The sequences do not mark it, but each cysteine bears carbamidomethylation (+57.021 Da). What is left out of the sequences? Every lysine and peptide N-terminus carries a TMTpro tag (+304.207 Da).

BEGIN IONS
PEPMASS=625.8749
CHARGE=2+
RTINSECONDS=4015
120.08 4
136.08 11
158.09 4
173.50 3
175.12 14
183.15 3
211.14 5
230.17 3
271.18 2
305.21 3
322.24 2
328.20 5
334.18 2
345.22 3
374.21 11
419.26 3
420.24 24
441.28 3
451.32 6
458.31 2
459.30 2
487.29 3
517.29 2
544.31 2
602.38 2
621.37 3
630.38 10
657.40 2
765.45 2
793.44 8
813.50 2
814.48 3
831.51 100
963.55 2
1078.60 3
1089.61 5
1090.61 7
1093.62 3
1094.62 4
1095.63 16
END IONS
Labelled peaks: 831.51 -> y7, 420.24 -> b1, 175.12 -> y1, 136.08 -> imm Y, 374.21 -> int PLY, 630.38 -> b3, 793.44 -> b4, 211.14 -> int PL, 328.20 -> y3-NH3, 158.09 -> y1-NH3, 814.48 -> y7-NH3, 441.28 -> y4-NH3, 183.15 -> int PL-CO, 621.37 -> y5, 345.22 -> y3, 487.29 -> int PLYI, 305.21 -> whole tag, 458.31 -> y4, 602.38 -> a3, 517.29 -> b2, 963.55 -> b6, 544.31 -> int PLYIG, 765.45 -> a4, 271.18 -> y2-NH3, 657.40 -> int PLYIGL, 334.18 -> int YIG
Leading candidate: DPLYIGLR, 99%
Modifications: only the fixed ones
Formula: C52[13C]7H96N12[15N]2O15
Error: -0.2 ppm
Matched intensity: 79%
Bonds covered: 7 of 7
Protein: NADP-dependent malic enzyme (Me1, P13697)
Residues: 205-212
Organism: Rattus norvegicus
Order not shown by the fragments: none

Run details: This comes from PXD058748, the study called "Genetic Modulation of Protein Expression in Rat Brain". Source species: Rattus norvegicus. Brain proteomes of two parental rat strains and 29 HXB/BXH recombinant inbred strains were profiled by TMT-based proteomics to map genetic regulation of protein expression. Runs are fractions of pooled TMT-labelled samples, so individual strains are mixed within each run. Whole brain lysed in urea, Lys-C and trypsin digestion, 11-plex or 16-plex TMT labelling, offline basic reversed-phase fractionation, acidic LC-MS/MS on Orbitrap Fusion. Sample details: material: whole brain. Proteins were cut into peptides with trypsin. Tandem mass spectra were obtained on Orbitrap Fusion by means of HCD fragmentation.